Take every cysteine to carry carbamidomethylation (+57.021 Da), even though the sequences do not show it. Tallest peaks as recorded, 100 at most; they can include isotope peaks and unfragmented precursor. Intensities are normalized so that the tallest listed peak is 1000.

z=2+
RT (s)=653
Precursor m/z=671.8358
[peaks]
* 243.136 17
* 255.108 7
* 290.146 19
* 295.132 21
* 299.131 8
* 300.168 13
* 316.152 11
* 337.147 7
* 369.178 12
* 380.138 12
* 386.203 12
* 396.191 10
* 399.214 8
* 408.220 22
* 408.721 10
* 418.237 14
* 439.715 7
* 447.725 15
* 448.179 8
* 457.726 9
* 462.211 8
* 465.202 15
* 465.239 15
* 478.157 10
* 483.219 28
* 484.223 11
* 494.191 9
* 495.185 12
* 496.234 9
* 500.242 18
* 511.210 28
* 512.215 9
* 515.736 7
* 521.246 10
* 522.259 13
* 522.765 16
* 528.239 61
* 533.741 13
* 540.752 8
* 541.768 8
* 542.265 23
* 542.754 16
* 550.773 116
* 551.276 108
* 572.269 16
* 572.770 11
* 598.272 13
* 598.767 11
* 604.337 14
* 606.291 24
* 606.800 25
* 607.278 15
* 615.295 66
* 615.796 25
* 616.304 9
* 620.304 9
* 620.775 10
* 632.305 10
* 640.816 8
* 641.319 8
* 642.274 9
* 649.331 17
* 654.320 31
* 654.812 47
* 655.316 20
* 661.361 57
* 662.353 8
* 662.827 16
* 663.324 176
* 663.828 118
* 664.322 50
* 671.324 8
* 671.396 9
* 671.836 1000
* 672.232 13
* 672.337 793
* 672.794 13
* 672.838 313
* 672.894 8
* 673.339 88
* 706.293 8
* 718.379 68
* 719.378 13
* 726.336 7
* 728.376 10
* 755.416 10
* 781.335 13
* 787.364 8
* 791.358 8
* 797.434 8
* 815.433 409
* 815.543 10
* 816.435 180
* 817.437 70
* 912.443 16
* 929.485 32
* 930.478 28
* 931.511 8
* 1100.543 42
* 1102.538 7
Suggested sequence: LEGNNPGGSVKDR (confidence 0.99)
Modifications: none; Calculated mass: 1341.6637 Da; Precursor error: -4.9 ppm; Matched intensity: 84%; Bonds covered: 10 of 12; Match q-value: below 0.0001; Precursor neutral mass: 1341.657 Da; Order not shown by the fragments: S9-V10, D12-R13
Assigned peaks: 671.84: precursor^2; 672.34: precursor^2 iso1; 815.43: y8; 672.84: precursor^2 iso2; 816.44: y8 iso1; 663.32: precursor-17^2; 663.83: precursor-17^2 iso1; 550.77: y11^2; 551.28: y11^2 iso1; 673.34: precursor^2 iso3; 817.44: y8 iso2; 718.38: y7; 615.30: y12^2; 528.24: b5; 661.36: y6; 1100.54: y11; 929.49: y9; 511.21: b5-17; 615.80: y12^2 iso1; 606.29: y12-18^2; 542.27: y11-17^2; 408.22: y8^2; 290.15: y2; 500.24: a5; 243.14: b2; 522.77: y10^2 iso1; 662.83: precursor-18^2; 912.44: y9-17; 465.24: y9^2; 607.28: b6-18; 604.34: y5; 418.24: y3; 719.38: y7 iso1; 522.26: y10^2; 408.72: y8^2 iso1; 396.19: b4-18; 512.22: b5-17 iso1; 541.77: y11-18^2; 797.43: y8-18; 299.13: PGGS internal; 399.21: y8-18^2

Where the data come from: Sample species: Flavobacterium sp. F52. Recorded for this sample: strain: DSM2064 (UW101); material: whole cells; medium: minimal A medium with glucose. Proteins were cut into peptides with trypsin. The experiment used Orbitrap Fusion as its mass spectrometer.